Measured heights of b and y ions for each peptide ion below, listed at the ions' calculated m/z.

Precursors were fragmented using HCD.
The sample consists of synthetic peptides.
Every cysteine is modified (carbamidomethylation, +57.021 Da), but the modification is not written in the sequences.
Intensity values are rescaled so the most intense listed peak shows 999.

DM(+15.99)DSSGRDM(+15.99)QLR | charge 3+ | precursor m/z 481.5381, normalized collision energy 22
263.070 170 b2
378.097 50 b3
446.227 80 y7^2
465.129 20 b4
489.743 160 y8^2
533.259 320 y9^2
590.772 999 y10^2

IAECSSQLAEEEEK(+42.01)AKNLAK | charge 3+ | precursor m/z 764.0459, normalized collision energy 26
147.113 50 y1
185.128 579 b2
218.150 50 y2
314.171 180 b3
331.234 30 y3
407.761 10 y7^2
445.277 70 y4
472.282 10 y8^2
474.202 50 b4
536.803 10 y9^2
573.372 50 y5
601.325 50 y10^2
644.409 50 y6
665.846 110 y11^2
701.365 400 y12^2
757.907 300 y13^2
776.324 50 b7
814.515 60 y7
821.936 160 y14^2
865.452 390 y15^2
889.408 10 b8
908.968 769 y16^2
943.557 30 y8
988.983 829 y17^2
1053.505 999 y18^2
1072.600 50 y9
1089.023 669 y19^2
1201.642 60 y10
1330.685 70 y11
1401.722 90 y12
1514.806 20 y13

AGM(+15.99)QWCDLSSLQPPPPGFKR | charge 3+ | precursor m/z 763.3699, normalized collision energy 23
276.101 90 b3
351.208 40 y6^2
399.735 20 y7^2
404.160 90 b4
448.261 999 y8^2
590.239 70 b5
655.864 80 y12^2
701.409 80 y6
769.920 40 y14^2
798.462 160 y7
849.935 270 y15^2
895.515 759 y8
942.975 250 y16^2
978.381 40 b8
1007.004 190 y17^2
1023.573 40 y9
1065.413 30 b9
1152.445 40 b10
1265.529 40 b11
1393.588 40 b12

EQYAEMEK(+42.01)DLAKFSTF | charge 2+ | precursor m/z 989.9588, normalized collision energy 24
258.108 380 b2
267.134 999 y2
354.166 240 y3
501.234 240 y4
621.251 230 b5
629.329 909 y5
700.366 729 y6
739.845 549 b12^2
928.477 360 y8
1098.583 290 y9
1227.626 679 y10
1350.588 709 b11
1358.666 739 y11
1487.709 350 y12
1625.752 280 b13

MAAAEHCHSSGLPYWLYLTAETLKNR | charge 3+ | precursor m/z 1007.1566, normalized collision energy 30
175.119 107 y1
203.085 53 b2
274.122 80 b3
289.162 80 y2
345.159 27 b4
417.257 107 y3
466.762 107 y8^2
523.304 27 y9^2
530.341 93 y4
570.221 213 b11^2
604.835 120 y10^2
611.261 93 b6
626.763 466 b12^2
631.389 226 y5
661.377 27 y11^2
675.290 266 b13^2
754.417 67 y12^2
756.822 626 b14^2
760.431 293 y6
771.291 93 b7
831.468 506 y7
849.861 533 b15^2
884.475 186 y14^2
906.403 506 b16^2
908.350 80 b8
932.516 999 y8
987.935 213 b17^2
995.382 67 b9
1044.477 80 b18^2
1045.600 666 y9
1056.560 53 y18^2
1125.089 67 y19^2
1208.663 879 y10
1252.520 733 b12
1321.747 386 y11
1507.827 107 y12
1512.636 80 b14
1767.943 67 y14

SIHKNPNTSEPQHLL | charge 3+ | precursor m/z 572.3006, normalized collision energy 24
132.102 42 y1
201.123 250 b2
245.186 291 y2
304.182 312 y5^2
338.182 271 b3
339.190 62 b6^2
382.245 208 y3
396.212 271 b7^2
446.735 333 b8^2
462.743 42 y8^2
466.277 83 b4
490.251 187 b9^2
554.773 729 b10^2
568.291 208 y10^2
580.320 187 b5
603.299 42 b11^2
607.356 978 y5
625.312 42 y11^2
667.328 500 b12^2
689.360 333 y12^2
735.858 416 b13^2
757.889 999 y13^2
791.416 62 b7
792.400 42 b14^2
823.431 333 y7
892.464 21 b8
924.479 208 y8
1108.538 62 b10
1249.617 21 y11

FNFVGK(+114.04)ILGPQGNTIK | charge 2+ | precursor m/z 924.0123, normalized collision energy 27
147.113 70 y1
260.197 40 y2
262.119 280 b2
409.187 400 b3
508.255 100 b4
532.309 80 y5
641.878 50 y11^2
660.367 40 y6
670.388 120 y12^2
719.922 70 y13^2
757.420 320 y7
793.457 180 y14^2
807.415 180 b6
814.442 999 y8
920.499 220 b7
927.526 689 y9
1033.583 330 b8
1040.610 490 y10
1090.604 100 b9
1282.748 120 y11
1339.769 699 y12
1438.838 80 y13

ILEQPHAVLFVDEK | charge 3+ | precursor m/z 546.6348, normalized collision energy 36
147.113 517 y1
227.175 415 b2
276.155 999 y2
356.218 22 b3
359.698 22 b6^2
391.182 584 y3
395.216 11 b7^2
444.751 11 b8^2
490.251 247 y4
529.287 707 y9^2
577.814 752 y10^2
637.319 427 y5
641.843 11 y11^2
706.364 112 y12^2
750.403 494 y6
762.906 191 y13^2
789.425 34 b7
849.472 427 y7
888.494 157 b8
920.509 775 y8
1001.578 22 b9
1057.568 281 y9
1154.620 606 y10

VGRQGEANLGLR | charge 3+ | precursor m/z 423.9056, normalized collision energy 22
157.097 10 b2
175.119 52 y1
229.658 62 y4^2
286.679 42 y5^2
288.203 73 y2
313.198 10 b3
314.164 156 b6^2
322.198 42 y6^2
345.224 999 y3
349.683 146 b7^2
406.704 312 b8^2
415.230 10 y8^2
458.309 395 y4
463.246 135 b9^2
498.278 31 b5
557.310 42 y10^2
572.352 343 y5
585.821 458 y11^2
627.321 198 b6
643.389 187 y6
698.358 198 b7
812.401 260 b8